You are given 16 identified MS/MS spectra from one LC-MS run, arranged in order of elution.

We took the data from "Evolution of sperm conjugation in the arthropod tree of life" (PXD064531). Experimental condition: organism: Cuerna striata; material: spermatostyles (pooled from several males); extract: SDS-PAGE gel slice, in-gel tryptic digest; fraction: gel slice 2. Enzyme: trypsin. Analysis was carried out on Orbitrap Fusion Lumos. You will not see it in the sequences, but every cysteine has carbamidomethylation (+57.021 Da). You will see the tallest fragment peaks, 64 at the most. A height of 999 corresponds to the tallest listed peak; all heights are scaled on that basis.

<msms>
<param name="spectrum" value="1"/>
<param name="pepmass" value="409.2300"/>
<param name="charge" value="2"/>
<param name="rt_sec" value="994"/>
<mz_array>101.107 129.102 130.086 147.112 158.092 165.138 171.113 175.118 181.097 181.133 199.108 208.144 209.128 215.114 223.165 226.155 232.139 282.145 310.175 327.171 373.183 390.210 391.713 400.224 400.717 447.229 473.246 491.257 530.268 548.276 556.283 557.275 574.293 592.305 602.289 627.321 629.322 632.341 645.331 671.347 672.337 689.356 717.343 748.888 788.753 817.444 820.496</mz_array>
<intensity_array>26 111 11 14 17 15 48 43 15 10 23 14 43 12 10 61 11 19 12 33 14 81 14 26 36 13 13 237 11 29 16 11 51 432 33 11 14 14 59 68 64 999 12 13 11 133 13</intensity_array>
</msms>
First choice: KPTTGTGR
How sure: 99%
Modifications: none
Calculated mass: 816.4454 Da
From protein: Uncharacterized protein (g.35887, A0A1B6EU21)
Peak assignments:
101.107 → a1
158.092 → y1-17
171.113 → internal PT-28
175.118 → y1
181.097 → internal PT-18
199.108 → internal PT
208.144 → b2-18
209.128 → b2-17
215.114 → y2-17
226.155 → b2
232.139 → y2
310.175 → b3-17
373.183 → y4-17
390.210 → y4
400.224 → prec-18(2+)
400.717 → prec-17(2+)
473.246 → y5-18
491.257 → y5
574.293 → y6-18
592.305 → y6
671.347 → y7-18
672.337 → y7-17
689.356 → y7

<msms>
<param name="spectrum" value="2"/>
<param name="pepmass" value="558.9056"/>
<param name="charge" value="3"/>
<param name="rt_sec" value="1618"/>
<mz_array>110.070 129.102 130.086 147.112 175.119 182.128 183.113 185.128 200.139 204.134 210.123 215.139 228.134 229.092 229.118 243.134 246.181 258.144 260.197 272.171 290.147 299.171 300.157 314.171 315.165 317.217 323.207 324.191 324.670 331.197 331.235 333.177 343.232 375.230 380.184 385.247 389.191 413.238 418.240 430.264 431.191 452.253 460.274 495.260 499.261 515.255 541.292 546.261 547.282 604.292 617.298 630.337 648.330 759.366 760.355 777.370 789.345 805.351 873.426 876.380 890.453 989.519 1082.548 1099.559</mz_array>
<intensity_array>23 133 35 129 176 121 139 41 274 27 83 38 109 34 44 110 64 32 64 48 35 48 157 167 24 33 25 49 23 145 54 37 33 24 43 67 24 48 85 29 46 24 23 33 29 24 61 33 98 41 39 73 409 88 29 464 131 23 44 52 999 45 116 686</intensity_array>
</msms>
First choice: QHCSSDGSGEAESPVK
How sure: 90%
Modifications: only the fixed ones
Calculated mass: 1673.6951 Da
From protein: Thioredoxin domain-containing protein (g.24038, A0A1B6GKS1)
Peak assignments:
110.070 → Imm-H
129.102 → y1-18
130.086 → y1-17
147.112 → y1
246.181 → y2
343.232 → y3
413.238 → y4-17
430.264 → y4
541.292 → y5-18
630.337 → y6
Probable second peptide in the scan: QVLETEKDR [z=2] - y1 175.119, b2 228.134, y2 290.147, y3 418.240, y4 547.282, y5 648.330, y6 777.370, y7 890.453, y8 989.519

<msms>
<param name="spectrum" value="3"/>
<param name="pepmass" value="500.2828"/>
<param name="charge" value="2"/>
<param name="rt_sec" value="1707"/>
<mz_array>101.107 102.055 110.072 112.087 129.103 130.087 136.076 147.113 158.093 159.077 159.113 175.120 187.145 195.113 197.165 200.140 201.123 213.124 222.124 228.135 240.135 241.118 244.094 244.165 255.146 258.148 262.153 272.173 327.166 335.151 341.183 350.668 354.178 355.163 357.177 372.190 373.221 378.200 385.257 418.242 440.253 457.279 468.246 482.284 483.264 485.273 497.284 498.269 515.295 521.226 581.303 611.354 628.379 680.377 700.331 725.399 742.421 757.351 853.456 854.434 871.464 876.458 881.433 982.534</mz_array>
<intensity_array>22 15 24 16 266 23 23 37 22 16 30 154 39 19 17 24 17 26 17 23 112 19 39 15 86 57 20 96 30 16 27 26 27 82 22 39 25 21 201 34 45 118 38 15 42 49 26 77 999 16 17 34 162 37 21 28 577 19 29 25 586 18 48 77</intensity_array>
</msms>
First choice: KENIPTAAR
How sure: 99%
Modifications: none
Calculated mass: 998.5509 Da
Peak assignments:
101.107 → a1
102.055 → Imm-E
112.087 → Imm-R-17
158.093 → y1-17
175.120 → y1
200.140 → internal NI-28
228.135 → internal NI
240.135 → b2-18
241.118 → b2-17
244.094 → internal EN
258.148 → b2
341.183 → internal PTAA
354.178 → b3-18
355.163 → b3-17
357.177 → internal ENI
372.190 → b3
418.242 → y4
457.279 → a4
468.246 → b4-17
485.273 → b4
497.284 → y5-18
498.269 → y5-17
515.295 → y5
611.354 → y6-17
628.379 → y6
725.399 → y7-17
742.421 → y7
853.456 → y8-18
854.434 → y8-17
871.464 → y8

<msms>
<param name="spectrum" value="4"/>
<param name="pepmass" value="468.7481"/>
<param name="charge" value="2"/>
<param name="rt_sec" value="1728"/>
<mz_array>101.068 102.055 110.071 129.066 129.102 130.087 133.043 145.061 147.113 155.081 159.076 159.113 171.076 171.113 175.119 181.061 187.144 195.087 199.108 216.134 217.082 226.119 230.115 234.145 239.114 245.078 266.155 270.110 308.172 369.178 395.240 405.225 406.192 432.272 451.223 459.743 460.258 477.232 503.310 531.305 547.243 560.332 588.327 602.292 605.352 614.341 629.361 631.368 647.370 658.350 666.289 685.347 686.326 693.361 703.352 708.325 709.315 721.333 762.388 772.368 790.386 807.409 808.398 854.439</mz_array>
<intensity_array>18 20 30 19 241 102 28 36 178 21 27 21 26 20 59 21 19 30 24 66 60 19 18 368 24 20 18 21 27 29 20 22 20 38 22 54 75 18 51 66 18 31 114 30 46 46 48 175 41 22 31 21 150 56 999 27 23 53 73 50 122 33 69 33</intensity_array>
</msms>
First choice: RGFVAGDSK
How sure: 99%
Modifications: none
Calculated mass: 935.4825 Da
From protein: Translation elongation factor EFTu/EF1A C-terminal domain-containing protein (g.19205, A0A1B6GUN5)
Peak assignments:
129.066 → internal AG
129.102 → y1-18
130.087 → y1-17
147.113 → y1
171.113 → internal VA
195.087 → y4-17(2+)
216.134 → y2-18
230.115 → y5-18(2+)
234.145 → y2
266.155 → b5(2+)
406.192 → y4
459.743 → prec-18(2+)
477.232 → y5
503.310 → a5
531.305 → b5
560.332 → a6
588.327 → b6
685.347 → b7-18
686.326 → b7-17
703.352 → b7
762.388 → a8
772.368 → b8-18
790.386 → b8

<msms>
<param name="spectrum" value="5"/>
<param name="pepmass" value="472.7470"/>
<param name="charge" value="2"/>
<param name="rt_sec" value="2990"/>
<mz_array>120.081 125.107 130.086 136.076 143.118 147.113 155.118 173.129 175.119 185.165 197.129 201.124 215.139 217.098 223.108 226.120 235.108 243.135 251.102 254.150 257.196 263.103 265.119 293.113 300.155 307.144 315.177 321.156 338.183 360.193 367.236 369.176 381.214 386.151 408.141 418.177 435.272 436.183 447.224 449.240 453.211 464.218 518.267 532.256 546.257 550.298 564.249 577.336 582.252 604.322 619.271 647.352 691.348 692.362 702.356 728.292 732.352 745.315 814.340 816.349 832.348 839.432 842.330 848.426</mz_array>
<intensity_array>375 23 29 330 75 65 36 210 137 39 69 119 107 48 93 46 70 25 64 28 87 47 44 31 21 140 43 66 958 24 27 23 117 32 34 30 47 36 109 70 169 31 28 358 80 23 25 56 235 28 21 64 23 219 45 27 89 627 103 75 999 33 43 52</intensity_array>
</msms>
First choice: EIGIPQCK
How sure: 90%
Modifications: only the fixed ones
Calculated mass: 943.4797 Da
From protein: PLAT domain-containing protein (g.19233, A0A1B6GEY0)
Peak assignments:
130.086 → y1-17
147.113 → y1
215.139 → a2
243.135 → b2
300.155 → b3
307.144 → y2
418.177 → y3-17
532.256 → y4
702.356 → y6
Probable second peptide in the scan: LSYEDYR [z=2] - y1 175.119, b2 201.124, y2 338.183, y3 453.211, y4 582.252, y5 745.315, y6 832.348

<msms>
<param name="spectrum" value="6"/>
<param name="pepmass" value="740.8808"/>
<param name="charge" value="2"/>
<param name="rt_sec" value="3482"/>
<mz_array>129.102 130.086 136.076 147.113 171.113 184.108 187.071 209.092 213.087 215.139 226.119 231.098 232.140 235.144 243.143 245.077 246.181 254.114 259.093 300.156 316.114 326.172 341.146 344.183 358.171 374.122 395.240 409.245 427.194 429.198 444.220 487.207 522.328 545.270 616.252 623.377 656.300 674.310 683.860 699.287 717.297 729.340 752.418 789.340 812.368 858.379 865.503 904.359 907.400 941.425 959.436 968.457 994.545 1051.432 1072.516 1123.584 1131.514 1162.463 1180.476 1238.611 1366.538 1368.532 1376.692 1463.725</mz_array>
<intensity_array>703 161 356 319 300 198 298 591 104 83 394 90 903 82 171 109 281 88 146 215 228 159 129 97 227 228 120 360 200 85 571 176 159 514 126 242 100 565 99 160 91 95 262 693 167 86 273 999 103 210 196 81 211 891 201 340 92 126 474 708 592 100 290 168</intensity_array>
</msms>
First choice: NKDEEIETLYVK
How sure: 99%
Modifications: none
Calculated mass: 1479.7457 Da
Peak assignments:
129.102 → y1-18
130.086 → y1-17
136.076 → Imm-Y
147.113 → y1
226.119 → b2-17
243.143 → b2
246.181 → y2
326.172 → internal IET-18
341.146 → b3-17
344.183 → internal IET
358.171 → b3
374.122 → internal DEE
409.245 → y3
522.328 → y4
616.252 → b5
623.377 → y5
683.860 → y11(2+)
729.340 → b6
752.418 → y6
858.379 → b7
865.503 → y7
941.425 → b8-18
959.436 → b8
994.545 → y8
1072.516 → b9
1123.584 → y9
1238.611 → y10
Probable second peptide in the scan: IGEEFDDETPDGR [z=2] - b2 171.113, y2 232.140, b3 300.156, b4 429.198, y4 444.220, y5 545.270, y6 674.310, y7 789.340, y8 904.359, y9 1051.432, y10 1180.476, y12 1366.538

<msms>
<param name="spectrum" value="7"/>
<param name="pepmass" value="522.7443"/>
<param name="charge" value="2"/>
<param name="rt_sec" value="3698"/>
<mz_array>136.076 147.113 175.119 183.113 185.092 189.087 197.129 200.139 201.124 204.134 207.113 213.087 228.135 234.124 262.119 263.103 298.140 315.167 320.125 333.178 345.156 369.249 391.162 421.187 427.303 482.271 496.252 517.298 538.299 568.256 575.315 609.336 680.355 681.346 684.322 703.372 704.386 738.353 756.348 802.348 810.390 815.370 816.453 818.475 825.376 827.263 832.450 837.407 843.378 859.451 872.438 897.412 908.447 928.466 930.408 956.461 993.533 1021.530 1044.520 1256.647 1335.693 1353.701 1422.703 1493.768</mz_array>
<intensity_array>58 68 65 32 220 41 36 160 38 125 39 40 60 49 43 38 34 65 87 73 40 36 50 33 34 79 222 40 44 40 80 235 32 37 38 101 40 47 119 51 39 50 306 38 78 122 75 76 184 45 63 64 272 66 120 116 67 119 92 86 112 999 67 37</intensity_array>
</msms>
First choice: FSEIFNCK
How sure: 90%
Modifications: only the fixed ones
Calculated mass: 1043.4746 Da
From protein: Peptidase M13 N-terminal domain-containing protein (g.19840, A0A1B6G491)
Peak assignments:
147.113 → y1
207.113 → a2
421.187 → y3
568.256 → y4
681.346 → y5
738.353 → b6
810.390 → y6
897.412 → y7
Probable second peptide in the scan: DPPIRDPEEAIEGK [z=3] - y2 204.134, b2 213.087, y3 333.178, y5 517.298, y8 872.438, y11 1256.647, y12 1353.701

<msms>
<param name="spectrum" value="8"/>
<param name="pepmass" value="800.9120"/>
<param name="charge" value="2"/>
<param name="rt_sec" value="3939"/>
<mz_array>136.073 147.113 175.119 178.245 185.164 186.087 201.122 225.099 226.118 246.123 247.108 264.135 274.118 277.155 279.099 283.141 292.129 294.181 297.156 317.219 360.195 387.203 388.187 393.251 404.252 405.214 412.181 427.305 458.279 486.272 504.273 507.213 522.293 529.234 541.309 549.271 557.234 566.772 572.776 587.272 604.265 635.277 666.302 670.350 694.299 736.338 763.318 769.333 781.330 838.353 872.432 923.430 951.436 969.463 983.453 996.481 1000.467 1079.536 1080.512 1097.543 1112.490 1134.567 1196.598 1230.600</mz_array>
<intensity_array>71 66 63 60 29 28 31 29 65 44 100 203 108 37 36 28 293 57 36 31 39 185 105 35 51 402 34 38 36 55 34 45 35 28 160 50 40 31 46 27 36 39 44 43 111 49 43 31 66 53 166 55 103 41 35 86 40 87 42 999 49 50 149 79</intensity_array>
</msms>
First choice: QYLVPQAMEHSGLK
How sure: 99%
Modifications: none
Calculated mass: 1599.8079 Da
Peak assignments:
136.073 → Imm-Y
147.113 → y1
225.099 → internal HS
226.118 → internal PQ
264.135 → a2
274.118 → b2-18
277.155 → internal YL
292.129 → b2
297.156 → internal PQA
317.219 → y3
387.203 → b3-18
388.187 → b3-17
404.252 → y4
405.214 → b3
486.272 → b4-18
504.273 → b4
541.309 → y5
549.271 → y10(2+)
670.350 → y6
694.299 → internal PQAMEH
872.432 → y8
983.453 → y9-17
1079.536 → y10-18
1080.512 → y10-17
1097.543 → y10
1196.598 → y11

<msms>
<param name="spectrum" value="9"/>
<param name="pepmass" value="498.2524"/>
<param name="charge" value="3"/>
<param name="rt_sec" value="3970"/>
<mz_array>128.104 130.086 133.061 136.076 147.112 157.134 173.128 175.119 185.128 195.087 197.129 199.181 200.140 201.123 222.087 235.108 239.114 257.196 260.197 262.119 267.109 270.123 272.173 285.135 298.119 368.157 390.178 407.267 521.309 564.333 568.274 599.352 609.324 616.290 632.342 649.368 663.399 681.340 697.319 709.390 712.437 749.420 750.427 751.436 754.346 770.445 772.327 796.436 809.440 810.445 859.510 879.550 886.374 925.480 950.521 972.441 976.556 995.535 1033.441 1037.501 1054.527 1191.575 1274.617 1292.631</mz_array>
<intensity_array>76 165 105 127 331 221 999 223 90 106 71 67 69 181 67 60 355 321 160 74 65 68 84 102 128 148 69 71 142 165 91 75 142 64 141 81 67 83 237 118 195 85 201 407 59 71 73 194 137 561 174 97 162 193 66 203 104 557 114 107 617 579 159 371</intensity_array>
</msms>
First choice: TVTHEEFQNFIK
How sure: 99%
Modifications: none
Calculated mass: 1491.7358 Da
From protein: Uncharacterized protein (g.40565, A0A1B6EX97)
Peak assignments:
130.086 → y1-17
147.112 → y1
173.128 → a2
201.123 → b2
239.114 → internal TH
260.197 → y2
262.119 → internal NF
267.109 → internal HE
368.157 → internal THE
390.178 → internal FQN
407.267 → y3
521.309 → y4
568.274 → b5
632.342 → y5-17
649.368 → y5
697.319 → b6
796.436 → y6
925.480 → y7
972.441 → b8
1037.501 → y8-17
1054.527 → y8
1191.575 → y9
1274.617 → y10-18
1292.631 → y10

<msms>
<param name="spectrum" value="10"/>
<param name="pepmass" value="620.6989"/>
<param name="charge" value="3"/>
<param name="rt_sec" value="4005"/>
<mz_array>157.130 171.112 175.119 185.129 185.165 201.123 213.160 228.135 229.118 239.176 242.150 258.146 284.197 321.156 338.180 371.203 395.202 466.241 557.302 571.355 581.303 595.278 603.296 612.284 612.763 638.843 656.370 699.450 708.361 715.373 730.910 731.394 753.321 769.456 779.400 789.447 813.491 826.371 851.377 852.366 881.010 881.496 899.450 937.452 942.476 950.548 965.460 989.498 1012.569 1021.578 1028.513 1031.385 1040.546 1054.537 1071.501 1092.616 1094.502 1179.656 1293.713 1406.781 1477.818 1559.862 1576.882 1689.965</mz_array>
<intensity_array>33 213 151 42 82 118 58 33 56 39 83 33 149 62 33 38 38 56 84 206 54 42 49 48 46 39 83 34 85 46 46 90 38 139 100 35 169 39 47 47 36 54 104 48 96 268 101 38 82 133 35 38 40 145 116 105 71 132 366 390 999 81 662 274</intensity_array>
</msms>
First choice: VALVALNSAAHNKPSLVR
How sure: 99%
Modifications: none
Calculated mass: 1859.0741 Da
From protein: Uncharacterized protein (g.33672, A0A1B6EQ30)
Peak assignments:
171.112 → b2
175.119 → y1
185.129 → internal AL
185.165 → internal LV-28
201.123 → internal SL
213.160 → internal LV
228.135 → internal LN
284.197 → b3
571.355 → y5
638.843 → y12-17(2+)
699.450 → y6
730.910 → y14-17(2+)
813.491 → y7
881.010 → y17(2+)
950.548 → y8
1021.578 → y9
1092.616 → y10
1179.656 → y11
1293.713 → y12
1406.781 → y13
1477.818 → y14
1559.862 → y15-17
1576.882 → y15
1689.965 → y16

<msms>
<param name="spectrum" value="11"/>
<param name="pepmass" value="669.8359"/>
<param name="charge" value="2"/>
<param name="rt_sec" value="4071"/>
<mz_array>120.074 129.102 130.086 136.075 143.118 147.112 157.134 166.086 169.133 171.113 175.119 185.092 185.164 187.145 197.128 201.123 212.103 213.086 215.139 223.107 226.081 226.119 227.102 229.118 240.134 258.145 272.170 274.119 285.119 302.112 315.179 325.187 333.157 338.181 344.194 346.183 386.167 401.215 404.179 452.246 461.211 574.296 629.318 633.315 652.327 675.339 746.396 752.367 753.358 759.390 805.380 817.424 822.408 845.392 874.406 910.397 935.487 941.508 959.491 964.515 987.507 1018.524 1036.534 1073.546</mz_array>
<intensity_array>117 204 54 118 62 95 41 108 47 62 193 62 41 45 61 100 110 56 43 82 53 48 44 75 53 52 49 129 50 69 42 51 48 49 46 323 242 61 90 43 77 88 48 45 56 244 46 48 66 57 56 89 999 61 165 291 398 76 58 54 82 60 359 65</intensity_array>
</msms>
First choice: KDMFALGCAVAR
How sure: 90%
Modifications: only the fixed ones
Calculated mass: 1337.6584 Da
From protein: Cytosol aminopeptidase domain-containing protein (g.16068, A0A1B6FD08)
Peak assignments:
175.119 → y1
226.119 → b2-18
227.102 → b2-17
633.315 → y6
746.396 → y7
817.424 → y8
964.515 → y9

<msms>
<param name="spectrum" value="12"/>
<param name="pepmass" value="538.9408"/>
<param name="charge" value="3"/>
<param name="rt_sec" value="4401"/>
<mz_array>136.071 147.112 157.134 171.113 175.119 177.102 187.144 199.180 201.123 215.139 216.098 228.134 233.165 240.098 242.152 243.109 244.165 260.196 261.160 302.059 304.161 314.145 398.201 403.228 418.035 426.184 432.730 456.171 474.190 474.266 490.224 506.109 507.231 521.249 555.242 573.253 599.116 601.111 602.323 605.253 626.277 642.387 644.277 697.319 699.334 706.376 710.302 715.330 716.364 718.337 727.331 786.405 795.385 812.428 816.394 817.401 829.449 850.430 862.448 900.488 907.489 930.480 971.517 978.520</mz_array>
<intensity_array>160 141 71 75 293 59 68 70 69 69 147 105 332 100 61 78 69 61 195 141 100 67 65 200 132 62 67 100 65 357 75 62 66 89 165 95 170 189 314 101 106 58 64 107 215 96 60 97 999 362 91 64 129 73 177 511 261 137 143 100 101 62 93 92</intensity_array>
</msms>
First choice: EESQVAAAINQAVER
How sure: 99%
Modifications: none
Calculated mass: 1613.8009 Da
From protein: Hydroxysteroid dehydrogenase-like protein 2 (g.34319, A0A1B6GCD4)
Peak assignments:
171.113 → internal VA
175.119 → y1
216.098 → internal SQ
228.134 → internal QV
242.152 → internal VAA
243.109 → internal NQ
304.161 → y2
314.145 → internal NQA
403.228 → y3
456.171 → b4-18
474.190 → b4
474.266 → y4
555.242 → b5-18
573.253 → b5
602.323 → y5
626.277 → b6-18
644.277 → b6
697.319 → b7-18
699.334 → y6-17
715.330 → b7
716.364 → y6
812.428 → y7-17
829.449 → y7
900.488 → y8
971.517 → y9

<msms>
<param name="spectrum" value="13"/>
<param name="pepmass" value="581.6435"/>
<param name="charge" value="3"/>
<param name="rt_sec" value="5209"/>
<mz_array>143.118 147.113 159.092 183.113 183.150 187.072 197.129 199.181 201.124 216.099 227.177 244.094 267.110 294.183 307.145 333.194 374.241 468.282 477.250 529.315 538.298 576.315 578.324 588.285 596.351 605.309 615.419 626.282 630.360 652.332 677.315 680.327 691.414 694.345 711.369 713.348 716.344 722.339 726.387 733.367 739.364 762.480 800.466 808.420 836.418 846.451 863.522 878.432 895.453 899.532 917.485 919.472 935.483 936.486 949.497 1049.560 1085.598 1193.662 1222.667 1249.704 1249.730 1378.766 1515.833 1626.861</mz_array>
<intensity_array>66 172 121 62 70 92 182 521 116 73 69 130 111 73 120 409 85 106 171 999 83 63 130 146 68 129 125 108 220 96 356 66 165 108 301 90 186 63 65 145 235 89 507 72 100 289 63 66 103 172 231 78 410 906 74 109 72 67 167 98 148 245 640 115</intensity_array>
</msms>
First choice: EVGEGIQLAIQQGLCK
How sure: 99%
Modifications: only the fixed ones
Calculated mass: 1741.9033 Da
From protein: NADP-dependent oxidoreductase domain-containing protein (g.15371, A0A1B6GJ45)
Peak assignments:
147.113 → y1
201.124 → a2
307.145 → y2
477.250 → y4
588.285 → y5-17
605.309 → y5
713.348 → b7
716.344 → y6-17
733.367 → y6
808.420 → b8-18
846.451 → y7
917.485 → y8

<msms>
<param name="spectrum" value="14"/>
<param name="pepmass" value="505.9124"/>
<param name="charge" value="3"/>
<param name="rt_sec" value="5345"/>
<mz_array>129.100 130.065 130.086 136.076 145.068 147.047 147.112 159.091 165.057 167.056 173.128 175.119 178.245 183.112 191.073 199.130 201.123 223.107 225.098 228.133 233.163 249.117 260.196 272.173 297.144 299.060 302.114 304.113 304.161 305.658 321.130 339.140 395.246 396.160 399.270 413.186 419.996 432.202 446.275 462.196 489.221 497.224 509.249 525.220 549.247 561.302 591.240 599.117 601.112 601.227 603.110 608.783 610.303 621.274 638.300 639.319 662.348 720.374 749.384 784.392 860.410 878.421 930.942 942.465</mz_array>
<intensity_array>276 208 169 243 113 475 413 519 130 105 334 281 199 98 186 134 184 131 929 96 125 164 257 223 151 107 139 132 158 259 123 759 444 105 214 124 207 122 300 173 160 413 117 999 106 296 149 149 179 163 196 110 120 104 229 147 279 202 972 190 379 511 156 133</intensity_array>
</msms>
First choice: SHNWLESTDWLK
How sure: 99%
Modifications: none
Calculated mass: 1514.7154 Da
From protein: cAMP-dependent protein kinase (g.17449, A0A1B6FWJ8)
Peak assignments:
129.100 → y1-18
130.086 → y1-17
147.112 → y1
159.091 → Imm-W
225.098 → b2
260.196 → y2
302.114 → internal DW
304.113 → internal STD
321.130 → b3-18
339.140 → b3
446.275 → y3
497.224 → a4
525.220 → b4
561.302 → y4
621.274 → b5-17
638.300 → b5
662.348 → y5
749.384 → y6
860.410 → y7-18
878.421 → y7

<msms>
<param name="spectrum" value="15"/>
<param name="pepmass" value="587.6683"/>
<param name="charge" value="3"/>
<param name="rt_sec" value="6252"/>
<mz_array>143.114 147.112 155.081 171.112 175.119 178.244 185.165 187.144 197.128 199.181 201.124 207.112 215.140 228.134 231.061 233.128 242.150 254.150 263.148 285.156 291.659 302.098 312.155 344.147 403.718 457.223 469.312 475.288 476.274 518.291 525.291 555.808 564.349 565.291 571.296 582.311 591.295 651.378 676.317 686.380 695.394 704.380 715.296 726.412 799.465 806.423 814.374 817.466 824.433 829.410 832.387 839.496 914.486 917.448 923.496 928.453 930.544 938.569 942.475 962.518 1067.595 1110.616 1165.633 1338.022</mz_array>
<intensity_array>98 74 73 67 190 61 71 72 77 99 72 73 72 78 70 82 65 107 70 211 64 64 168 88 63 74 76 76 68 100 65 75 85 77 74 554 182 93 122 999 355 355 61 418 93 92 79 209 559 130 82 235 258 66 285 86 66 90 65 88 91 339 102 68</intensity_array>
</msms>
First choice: GINLPGVPVDLPAITER
How sure: 99%
Modifications: none
Calculated mass: 1759.9832 Da
From protein: Pyruvate kinase (g.25095, A0A1B6G1K6)
Peak assignments:
171.112 → b2
175.119 → y1
254.150 → internal PGV
285.156 → b3
312.155 → internal PVD
518.291 → y4
555.808 → y10(2+)
651.378 → b7
686.380 → y6
799.465 → y7
914.486 → y8
962.518 → b10
1110.616 → y10
Probable second peptide in the scan: KGGILQELVELGHNVR [z=3] - b5 469.312, y5 582.311, y6 695.394, b7 726.412, y7 824.433, b8 839.496, y8 923.496, y10 1165.633

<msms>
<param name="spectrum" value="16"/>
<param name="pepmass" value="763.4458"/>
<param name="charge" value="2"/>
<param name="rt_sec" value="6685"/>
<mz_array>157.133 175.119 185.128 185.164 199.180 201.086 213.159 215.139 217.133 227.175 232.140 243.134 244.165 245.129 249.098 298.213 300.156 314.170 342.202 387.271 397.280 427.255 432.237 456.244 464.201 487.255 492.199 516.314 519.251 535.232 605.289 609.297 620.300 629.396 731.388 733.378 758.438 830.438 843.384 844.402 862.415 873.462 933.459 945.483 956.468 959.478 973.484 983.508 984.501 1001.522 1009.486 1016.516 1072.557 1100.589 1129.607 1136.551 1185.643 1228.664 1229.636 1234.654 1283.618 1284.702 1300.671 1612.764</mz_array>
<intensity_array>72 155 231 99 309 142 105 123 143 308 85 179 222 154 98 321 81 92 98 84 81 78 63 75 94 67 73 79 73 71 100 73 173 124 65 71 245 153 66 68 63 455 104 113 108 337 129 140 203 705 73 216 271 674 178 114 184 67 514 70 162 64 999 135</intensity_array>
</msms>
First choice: ALIVIADVAVEADVK
How sure: 90%
Modifications: none
Calculated mass: 1524.8763 Da
Peak assignments:
157.133 → a2
185.128 → b2
298.213 → b3
397.280 → b4
731.388 → y7
945.483 → y9
1016.516 → y10
1129.607 → y11
1228.664 → y12
Probable second peptide in the scan: LLAEVQDELEVLR [z=2] - y1 175.119, b2 227.175, y3 387.271, b4 427.255, y4 516.314, y5 629.396, y6 758.438, y7 873.462, y8 1001.522, y9 1100.589, y10 1229.636, y11 1300.671